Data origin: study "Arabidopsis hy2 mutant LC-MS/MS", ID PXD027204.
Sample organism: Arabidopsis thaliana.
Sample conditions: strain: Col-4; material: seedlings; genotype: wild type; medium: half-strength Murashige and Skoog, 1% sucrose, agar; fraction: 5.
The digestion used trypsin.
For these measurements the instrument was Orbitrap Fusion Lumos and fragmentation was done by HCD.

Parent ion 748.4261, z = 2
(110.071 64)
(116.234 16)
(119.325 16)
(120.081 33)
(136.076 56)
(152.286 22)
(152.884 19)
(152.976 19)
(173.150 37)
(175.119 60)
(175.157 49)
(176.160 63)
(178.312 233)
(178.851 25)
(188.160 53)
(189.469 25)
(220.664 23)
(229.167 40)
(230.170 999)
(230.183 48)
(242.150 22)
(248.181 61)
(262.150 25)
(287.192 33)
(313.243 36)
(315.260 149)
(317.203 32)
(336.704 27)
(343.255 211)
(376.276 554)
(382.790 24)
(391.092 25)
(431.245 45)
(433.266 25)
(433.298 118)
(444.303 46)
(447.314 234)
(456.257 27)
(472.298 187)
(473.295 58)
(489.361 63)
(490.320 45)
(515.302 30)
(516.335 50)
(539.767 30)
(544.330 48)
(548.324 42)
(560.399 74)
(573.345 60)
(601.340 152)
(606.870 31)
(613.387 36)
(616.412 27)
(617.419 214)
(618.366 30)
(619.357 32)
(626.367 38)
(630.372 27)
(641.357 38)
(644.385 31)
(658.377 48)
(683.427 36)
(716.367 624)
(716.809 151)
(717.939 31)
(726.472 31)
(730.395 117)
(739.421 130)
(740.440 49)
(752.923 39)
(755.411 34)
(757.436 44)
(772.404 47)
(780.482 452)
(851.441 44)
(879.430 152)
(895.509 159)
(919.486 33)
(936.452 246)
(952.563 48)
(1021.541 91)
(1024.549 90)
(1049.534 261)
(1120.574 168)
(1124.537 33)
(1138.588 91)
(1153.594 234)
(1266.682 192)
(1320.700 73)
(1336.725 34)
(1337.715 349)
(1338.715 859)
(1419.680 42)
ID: [TMT6plex]-LEEDYGLAK[TMT6plex] - secure
PTMs: a TMT 6/10/11-plex tag on the N-terminus and a TMT 6/10/11-plex tag on K9
Monoisotopic mass: 1494.8336 Da
Share of listed intensity explained: 56%
Bond coverage: 8 of 8
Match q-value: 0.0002
Observed mass: 1494.838 Da
Assignments:
136.076,immonium Y
230.170,whole tag
242.150,GLA internal
315.260,a1+
343.255,b1+
376.276,y1+
444.303,a2+
447.314,y2+
472.298,b2+
560.399,y3+
573.345,a3+
601.340,b3+
617.419,y4+
716.367,b4+
739.421,precursor-H2O++
780.482,y5+
851.441,a5+
879.430,b5+
895.509,y6+
936.452,b6+
1021.541,a7+
1024.549,y7+
1049.534,b7+
1120.574,b8+
1153.594,y8+